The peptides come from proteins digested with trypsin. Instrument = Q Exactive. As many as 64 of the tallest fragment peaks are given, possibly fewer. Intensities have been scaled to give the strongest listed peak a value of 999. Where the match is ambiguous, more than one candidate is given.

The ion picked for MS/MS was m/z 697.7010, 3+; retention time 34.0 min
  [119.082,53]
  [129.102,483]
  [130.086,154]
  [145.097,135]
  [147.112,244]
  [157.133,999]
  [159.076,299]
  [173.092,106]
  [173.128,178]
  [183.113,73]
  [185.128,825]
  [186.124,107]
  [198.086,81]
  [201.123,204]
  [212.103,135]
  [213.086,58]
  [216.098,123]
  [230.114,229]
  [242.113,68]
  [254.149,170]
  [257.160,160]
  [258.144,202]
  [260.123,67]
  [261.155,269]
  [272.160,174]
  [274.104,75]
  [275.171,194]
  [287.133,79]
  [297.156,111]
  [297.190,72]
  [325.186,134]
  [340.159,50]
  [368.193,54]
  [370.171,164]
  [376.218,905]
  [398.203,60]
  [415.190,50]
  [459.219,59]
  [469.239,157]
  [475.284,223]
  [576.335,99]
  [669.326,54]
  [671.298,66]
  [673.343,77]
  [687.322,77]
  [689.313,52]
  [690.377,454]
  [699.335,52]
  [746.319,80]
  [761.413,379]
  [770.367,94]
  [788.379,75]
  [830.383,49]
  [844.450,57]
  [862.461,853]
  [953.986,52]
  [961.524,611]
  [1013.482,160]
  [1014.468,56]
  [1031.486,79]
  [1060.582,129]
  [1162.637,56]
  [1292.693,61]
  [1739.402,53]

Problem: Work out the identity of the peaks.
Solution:
| m/z | ion |
|---|---|
| 147.11 | y1 +K |
| 275.17 | y2 +Q |
| 376.22 | y3 +T |
| 475.28 | y4 +V |
| 576.34 | y5 +T |
| 690.38 | y6 +N |
| 761.41 | y7 +A |
| 862.46 | y8 +T |
| 961.52 | y9 +V |
| 953.99 | y19 2+ |
| 185.13 | b2 +LA |
| 272.16 | b3 +S |
| 129.10 | y1-H2O |
| 130.09 | y1-NH3 |
| 257.16 | y2-H2O |
| 258.14 | y2-NH3 |
| 673.34 | y6-NH3 |
| 844.45 | y8-H2O |
| 254.15 | b3-H2O |
| 325.19 | b4-H2O |
| 1013.48 | b11-H2O |
| 1014.47 | b11-NH3 |
| 157.13 | a2 |
| 145.10 | internal AT-CO |
| 159.08 | internal AS |
| 173.09 | internal AT |
| 173.13 | internal TV-CO |
| 183.11 | internal TV-H2O |
| 186.12 | internal GK |
| 198.09 | internal NT-H2O |
| 201.12 | internal TV |
| 212.10 | internal TQ-H2O |
| 216.10 | internal NT |
| 230.11 | internal TQ |
| 242.11 | internal SAT-H2O |
| 260.12 | internal SAT |
| 274.10 | internal TGD |
| 287.13 | internal TAN |

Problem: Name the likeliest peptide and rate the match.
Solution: LASATGDGKETVVTANTVTQK - confident